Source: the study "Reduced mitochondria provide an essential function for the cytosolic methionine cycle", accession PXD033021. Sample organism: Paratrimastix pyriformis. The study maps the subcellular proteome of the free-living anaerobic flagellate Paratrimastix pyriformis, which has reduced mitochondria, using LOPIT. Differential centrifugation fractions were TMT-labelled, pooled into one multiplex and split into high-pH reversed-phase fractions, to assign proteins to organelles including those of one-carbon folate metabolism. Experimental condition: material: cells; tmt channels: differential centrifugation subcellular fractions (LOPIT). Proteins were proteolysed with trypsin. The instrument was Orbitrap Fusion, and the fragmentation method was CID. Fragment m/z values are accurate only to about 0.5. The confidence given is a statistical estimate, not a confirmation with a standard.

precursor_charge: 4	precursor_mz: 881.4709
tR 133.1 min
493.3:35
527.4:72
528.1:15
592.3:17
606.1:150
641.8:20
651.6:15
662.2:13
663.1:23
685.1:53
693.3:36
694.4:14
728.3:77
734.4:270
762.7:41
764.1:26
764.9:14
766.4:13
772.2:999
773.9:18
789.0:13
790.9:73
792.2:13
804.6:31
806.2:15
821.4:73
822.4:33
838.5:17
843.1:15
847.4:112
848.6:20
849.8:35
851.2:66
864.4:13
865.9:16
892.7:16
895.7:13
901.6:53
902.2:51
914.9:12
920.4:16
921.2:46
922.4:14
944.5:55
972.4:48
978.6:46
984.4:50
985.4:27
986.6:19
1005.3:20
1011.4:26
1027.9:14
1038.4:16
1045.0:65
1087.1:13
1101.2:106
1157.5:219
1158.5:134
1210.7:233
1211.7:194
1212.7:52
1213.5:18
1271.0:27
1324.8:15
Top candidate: (tmt)-IVRPEWK(tmt)PDFGPATFLPEYGATVTGC(cam)R [near certain]
PTMs: a TMT 6/10/11-plex tag on the N-terminus, a TMT 6/10/11-plex tag on K7 and carbamidomethylation on C26 | Chemical formula: C157[13C]8H250N38[15N]2O43S | Theoretical neutral mass: 3521.8535 Da | Mass error: +0.3 ppm | Matched intensity: 61% | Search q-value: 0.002 | From protein: Formimidoyltransferase-cyclodeaminase (PAPYR_10839, A0ABQ8U6W1) | Observed mass: 3521.854 Da | Residues the ladder does not order: I1-D9, F10-F15, P17-E18, G20-A21, T22-V23, T24-R27
Ions assigned:
- 772.2: b16³⁺
- 734.4: b15³⁺
- 1210.7: y11
- 1157.5: b16²⁺
- 1211.7: y11+i
- 606.1: y11²⁺
- 847.4: b18³⁺
- 821.4: y8
- 984.4: y9
- 972.4: y18²⁺
- 693.3: y6
- 493.3: y4
- 822.4: y8+i
- 985.4: y9+i
- 694.4: y6+i